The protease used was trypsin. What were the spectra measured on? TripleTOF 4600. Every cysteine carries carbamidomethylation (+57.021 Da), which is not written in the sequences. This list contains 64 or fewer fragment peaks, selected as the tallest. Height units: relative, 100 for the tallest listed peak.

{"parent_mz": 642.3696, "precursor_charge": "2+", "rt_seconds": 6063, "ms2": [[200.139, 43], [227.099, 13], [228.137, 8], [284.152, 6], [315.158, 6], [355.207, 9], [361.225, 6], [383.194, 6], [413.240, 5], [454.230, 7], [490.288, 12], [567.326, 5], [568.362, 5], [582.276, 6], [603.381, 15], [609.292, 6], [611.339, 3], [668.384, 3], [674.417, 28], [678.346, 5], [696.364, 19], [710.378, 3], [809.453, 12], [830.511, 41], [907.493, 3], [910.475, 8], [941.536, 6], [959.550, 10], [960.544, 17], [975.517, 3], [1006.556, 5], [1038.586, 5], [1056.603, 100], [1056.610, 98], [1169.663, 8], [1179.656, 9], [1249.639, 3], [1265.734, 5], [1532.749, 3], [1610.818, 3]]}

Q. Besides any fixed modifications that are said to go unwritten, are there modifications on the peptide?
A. Modifications to report: none.

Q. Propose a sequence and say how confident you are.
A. NLPEGVALEITK [0.99]

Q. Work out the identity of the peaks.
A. a_2 (200.139) | b_2 (228.137) | int(PEGV) (383.194) | int(VALE) (413.240) | b_4 (454.230) | y_4 (490.288) | y_5 (603.381) | y_6 (674.417) | y_8 (830.511) | y_9-H2O (941.536) | y_9 (959.550) | y_10-H2O (1038.586) | y_10 (1056.603) | y_11 (1169.663)